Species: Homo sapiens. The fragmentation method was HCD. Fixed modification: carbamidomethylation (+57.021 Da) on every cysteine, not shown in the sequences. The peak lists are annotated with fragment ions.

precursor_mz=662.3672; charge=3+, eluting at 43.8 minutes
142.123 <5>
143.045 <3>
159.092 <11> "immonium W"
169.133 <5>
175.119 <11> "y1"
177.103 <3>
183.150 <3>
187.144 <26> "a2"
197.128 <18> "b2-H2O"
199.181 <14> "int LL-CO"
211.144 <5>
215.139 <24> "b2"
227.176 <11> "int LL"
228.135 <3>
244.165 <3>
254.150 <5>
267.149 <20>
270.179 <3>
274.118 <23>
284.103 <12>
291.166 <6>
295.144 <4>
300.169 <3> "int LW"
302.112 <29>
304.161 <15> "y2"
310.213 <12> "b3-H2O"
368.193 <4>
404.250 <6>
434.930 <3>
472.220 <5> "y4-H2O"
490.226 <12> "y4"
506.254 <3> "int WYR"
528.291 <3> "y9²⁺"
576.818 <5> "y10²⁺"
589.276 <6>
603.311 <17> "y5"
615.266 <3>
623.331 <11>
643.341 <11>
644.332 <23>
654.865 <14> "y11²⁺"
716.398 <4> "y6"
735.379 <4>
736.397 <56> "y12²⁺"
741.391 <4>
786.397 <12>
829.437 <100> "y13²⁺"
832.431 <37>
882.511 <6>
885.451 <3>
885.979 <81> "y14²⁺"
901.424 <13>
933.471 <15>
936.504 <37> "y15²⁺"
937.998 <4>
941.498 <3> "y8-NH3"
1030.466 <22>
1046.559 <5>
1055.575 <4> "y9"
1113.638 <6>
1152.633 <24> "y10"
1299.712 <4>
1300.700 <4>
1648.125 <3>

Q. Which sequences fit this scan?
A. {"ITLWYRPPELLLGEER": "very high"}

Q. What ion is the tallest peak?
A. The identity of the m/z 829.437 peak is y13²⁺: the last 13 residues (WYRPPELLLGEER), charge 2+.

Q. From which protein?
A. Cyclin-dependent kinase 12 (CDK12, Q9NYV4), residues 897 to 912 (not unique: other genes encoding it, 1).

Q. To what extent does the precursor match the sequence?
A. Calculated m/z 662.3667 implies an error of +0.8 ppm.